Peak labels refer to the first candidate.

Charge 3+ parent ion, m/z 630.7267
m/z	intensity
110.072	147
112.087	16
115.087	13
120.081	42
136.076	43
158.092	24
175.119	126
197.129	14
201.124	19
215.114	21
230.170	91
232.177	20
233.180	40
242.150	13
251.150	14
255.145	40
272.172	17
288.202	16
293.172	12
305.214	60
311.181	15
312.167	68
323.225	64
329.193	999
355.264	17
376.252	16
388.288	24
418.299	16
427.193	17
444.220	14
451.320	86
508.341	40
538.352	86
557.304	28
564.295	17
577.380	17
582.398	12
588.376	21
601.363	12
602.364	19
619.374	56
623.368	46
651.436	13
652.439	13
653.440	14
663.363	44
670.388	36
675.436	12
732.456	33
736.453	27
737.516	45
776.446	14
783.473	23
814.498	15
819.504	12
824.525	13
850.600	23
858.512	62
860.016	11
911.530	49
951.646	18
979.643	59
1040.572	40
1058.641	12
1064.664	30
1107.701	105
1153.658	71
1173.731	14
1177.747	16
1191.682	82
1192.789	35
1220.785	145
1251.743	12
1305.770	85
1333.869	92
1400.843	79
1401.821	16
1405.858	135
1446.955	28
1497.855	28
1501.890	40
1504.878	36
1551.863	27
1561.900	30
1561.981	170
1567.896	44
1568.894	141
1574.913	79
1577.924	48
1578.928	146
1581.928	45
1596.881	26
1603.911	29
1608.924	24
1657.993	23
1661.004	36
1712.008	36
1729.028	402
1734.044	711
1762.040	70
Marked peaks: y1 at 175.119, y2 at 272.172, y3 at 329.193, y4 at 444.220, y5 at 557.304, y6 at 670.388, y7 at 783.473, y8 at 911.530, y9 at 1040.572, y10 at 1153.658, b1 at 737.516, b2 at 850.600, b3 at 979.643, b4 at 1107.701, b5 at 1220.785, b6 at 1333.869, b7 at 1446.955, b8 at 1561.981, y1-NH3 at 158.092, y2-NH3 at 255.145, y3-H2O at 311.181, y3-NH3 at 312.167, y4-NH3 at 427.193, a3 at 951.646, a5 at 1192.789, immonium R-NH3 at 112.087, intact tag at 305.214
Candidate peptides:
1) [+304.2071]-K[+304.2071]LEQLLLDGPR - confident, 99%
Modifications: a TMTpro tag on the N-terminus and a TMTpro tag on K1
Molecular formula: C73[13C]14H150N18[15N]4O23
Calculated monoisotopic mass: 1889.1595 Da
Error: -0.7 ppm
Explained intensity: 38%
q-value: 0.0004
Taxon: Python bivittatus
Residues whose order the peaks leave open: none

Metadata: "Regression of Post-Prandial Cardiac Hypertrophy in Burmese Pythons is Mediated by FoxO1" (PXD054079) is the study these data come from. Sampled organism(s): Python bivittatus. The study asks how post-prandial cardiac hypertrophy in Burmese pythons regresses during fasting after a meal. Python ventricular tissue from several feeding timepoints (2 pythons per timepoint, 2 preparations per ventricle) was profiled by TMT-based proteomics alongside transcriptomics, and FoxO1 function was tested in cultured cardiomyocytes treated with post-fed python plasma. Digestion of the proteins employed trypsin. Spectra were acquired on Q Exactive HF-X. Note that fragments of known charge are reported as if singly charged.